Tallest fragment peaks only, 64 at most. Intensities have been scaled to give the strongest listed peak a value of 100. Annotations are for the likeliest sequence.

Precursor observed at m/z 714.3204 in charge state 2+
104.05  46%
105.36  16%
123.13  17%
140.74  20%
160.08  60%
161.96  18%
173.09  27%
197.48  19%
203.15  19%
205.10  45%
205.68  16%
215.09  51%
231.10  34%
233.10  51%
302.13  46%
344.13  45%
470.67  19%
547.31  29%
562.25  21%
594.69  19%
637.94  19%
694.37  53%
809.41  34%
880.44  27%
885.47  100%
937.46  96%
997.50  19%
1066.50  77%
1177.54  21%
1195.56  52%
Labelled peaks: y5 = 547.31 | y6 = 694.37 | y7 = 809.41 | y8 = 880.44 | y9 = 937.46 | y10 = 1066.50 | y11 = 1195.56 | b2 = 233.10 | y11-H2O = 1177.54 | b2-H2O = 215.09 | b3-H2O = 344.13 | a2 = 205.10 | internal TE = 231.10 | M immonium = 104.05
Likeliest peptide: MTEEGADFADTLK, 0.99
Modified residues: none; Matched intensity: 59%; Bonds covered: 7 of 12; Organism: Eubacterium maltosivorans; Measured neutral mass: 1426.626 Da

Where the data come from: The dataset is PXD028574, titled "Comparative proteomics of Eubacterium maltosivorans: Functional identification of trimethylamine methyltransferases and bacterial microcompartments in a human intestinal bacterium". Sample origin: Eubacterium maltosivorans. Sample conditions: material: cells; medium: basal medium with 2.5 g/L peptone and 2.5 g/L yeast extract; treatment: carnitine; dose: 20 mM; time: late exponential phase. Proteolysis: trypsin. The instrument was Orbitrap Exploris 480, and the fragmentation method was HCD.